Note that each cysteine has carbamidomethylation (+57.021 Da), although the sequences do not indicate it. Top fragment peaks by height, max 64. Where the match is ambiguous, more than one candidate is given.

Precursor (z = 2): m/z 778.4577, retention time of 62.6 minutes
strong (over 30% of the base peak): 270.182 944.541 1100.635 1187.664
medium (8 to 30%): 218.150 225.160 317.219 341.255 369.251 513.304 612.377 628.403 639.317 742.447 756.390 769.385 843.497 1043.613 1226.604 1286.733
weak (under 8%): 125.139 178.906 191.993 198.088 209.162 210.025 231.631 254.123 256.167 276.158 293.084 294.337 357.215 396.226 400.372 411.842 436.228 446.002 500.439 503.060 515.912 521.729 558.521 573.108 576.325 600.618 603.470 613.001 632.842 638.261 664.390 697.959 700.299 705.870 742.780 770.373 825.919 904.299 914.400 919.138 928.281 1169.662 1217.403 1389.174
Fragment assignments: 218.15 is y2+, 256.17 is int. GVV, 270.18 is b3+, 317.22 is y3+, 341.26 is a4+, 369.25 is b4+, 513.30 is b6+, 612.38 is b7+, 628.40 is y6+, 742.45 is y7+, 843.50 is y8+, 944.54 is y9+, 1043.61 is y10+, 1100.64 is y11+, 1169.66 is y12-H2O+, 1187.66 is y12+, 1286.73 is y13+
Best hit: LGVVSGVTTNPTLVAK [secure, 99%]
Modifications: none; Precursor error: +1.8 ppm; Backbone bonds with an ion: 10 of 15; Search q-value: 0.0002; Taxon: Dehalococcoides mccartyi; Observed mass: 1554.901 Da

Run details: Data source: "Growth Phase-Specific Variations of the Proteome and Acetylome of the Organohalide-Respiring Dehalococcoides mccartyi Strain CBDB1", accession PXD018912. Material from Dehalococcoides mccartyi CBDB1 was analysed. Recorded for this sample: strain: CBDB1; material: cells; medium: carbonate-buffered synthetic medium with acetate, hydrogen and 1,2,3-trichlorobenzene. Protein digestion was performed with trypsin.